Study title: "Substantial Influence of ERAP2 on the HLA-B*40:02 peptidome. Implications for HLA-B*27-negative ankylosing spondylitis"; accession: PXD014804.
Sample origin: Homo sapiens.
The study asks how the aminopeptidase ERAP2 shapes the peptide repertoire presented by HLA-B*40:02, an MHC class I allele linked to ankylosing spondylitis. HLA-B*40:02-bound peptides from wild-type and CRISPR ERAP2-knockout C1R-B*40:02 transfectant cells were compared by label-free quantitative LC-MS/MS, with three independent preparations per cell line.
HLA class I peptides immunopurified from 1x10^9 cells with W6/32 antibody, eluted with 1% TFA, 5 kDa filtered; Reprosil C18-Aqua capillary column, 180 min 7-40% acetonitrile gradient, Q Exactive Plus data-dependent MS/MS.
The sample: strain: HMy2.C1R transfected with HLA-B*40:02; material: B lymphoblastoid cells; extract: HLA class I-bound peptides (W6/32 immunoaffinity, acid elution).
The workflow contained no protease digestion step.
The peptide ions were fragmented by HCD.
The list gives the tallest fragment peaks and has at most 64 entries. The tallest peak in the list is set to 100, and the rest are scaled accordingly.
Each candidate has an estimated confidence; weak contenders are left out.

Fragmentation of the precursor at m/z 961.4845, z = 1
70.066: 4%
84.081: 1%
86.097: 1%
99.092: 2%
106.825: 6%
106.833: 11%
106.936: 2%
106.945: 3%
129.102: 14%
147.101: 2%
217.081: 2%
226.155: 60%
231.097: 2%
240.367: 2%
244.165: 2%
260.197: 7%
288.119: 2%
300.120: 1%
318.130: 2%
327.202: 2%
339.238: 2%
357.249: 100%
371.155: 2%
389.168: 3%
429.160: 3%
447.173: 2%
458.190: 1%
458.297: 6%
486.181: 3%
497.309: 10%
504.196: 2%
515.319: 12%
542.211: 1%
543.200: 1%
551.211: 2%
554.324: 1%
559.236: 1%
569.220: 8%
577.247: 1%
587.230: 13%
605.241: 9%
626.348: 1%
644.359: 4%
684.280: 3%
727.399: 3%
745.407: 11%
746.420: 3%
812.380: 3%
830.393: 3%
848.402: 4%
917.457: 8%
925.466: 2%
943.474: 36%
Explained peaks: 260.197 is y2 +KL; 357.249 is y3 +P; 458.297 is y4 +T; 515.319 is y5 +G; 644.359 is y6 +E; 745.407 is y7 +T; 217.081 is b2 +SE; 318.130 is b3 +T; 447.173 is b4 +E; 504.196 is b5 +G; 605.241 is b6 +T; 830.393 is b8 +PK; 339.238 is y3-H2O; 497.309 is y5-H2O; 626.348 is y6-H2O; 727.399 is y7-H2O; 429.160 is b4-H2O; 486.181 is b5-H2O; 587.230 is b6-H2O; 684.280 is b7-H2O; 812.380 is b8-H2O; 577.247 is a6; 943.474 is prec-H2O; 226.155 is PK internal; 231.097 is ET internal; 288.119 is TEG internal; 327.202 is TPK internal; 389.168 is TEGT internal; 70.066 is immonium P; 84.081 is immonium K-NH3; 86.097 is immonium L/I
Best match: SETEGTPKL
How sure: very high
Lower-ranked matches: none found
PTMs: none
Chemical formula: C40H68N10O17
Precursor mass error: +0.9 ppm
Share of listed intensity explained: 80%
Cleavages seen: 7 of 8
Protein's organism: Homo sapiens
Observed mass: 960.477 Da
Order taken from the database: S1-E2